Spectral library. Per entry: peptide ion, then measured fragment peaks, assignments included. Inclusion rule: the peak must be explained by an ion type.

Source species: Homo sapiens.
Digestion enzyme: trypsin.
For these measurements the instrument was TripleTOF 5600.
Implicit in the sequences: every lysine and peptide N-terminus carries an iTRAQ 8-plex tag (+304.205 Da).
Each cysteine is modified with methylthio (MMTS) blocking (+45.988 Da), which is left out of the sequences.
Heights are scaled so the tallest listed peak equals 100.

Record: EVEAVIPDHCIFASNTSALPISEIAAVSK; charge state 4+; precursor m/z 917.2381
217.08 11 int. SE
256.16 11 int. IAA
298.18 23 int. PIS
427.22 26 int. PISE
434.26 22 b1
451.32 43 y1
499.14 11 int. PDHC
533.32 20 b2
538.35 100 y2
637.42 66 y3
647.86 14 b9 2+
662.37 23 b3
708.46 56 y4
722.34 14 b10 2+
733.40 29 b4
779.49 38 y5
832.49 38 b5
887.94 15 b13 2+
892.57 24 y6
1039.02 11 b16 2+
1108.64 10 y8
1109.53 15 b18-NH3 2+
Estimated confidence: 99%

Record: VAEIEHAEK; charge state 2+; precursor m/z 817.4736
305.21 9 cleaved tag
404.28 11 b1
451.32 6 y1
475.32 8 b2
580.36 3 y2
604.36 9 b3
651.40 9 y3
788.47 3 y4
846.49 6 b5
917.50 4 y5
1633.93 100 prec
Estimated confidence: 99%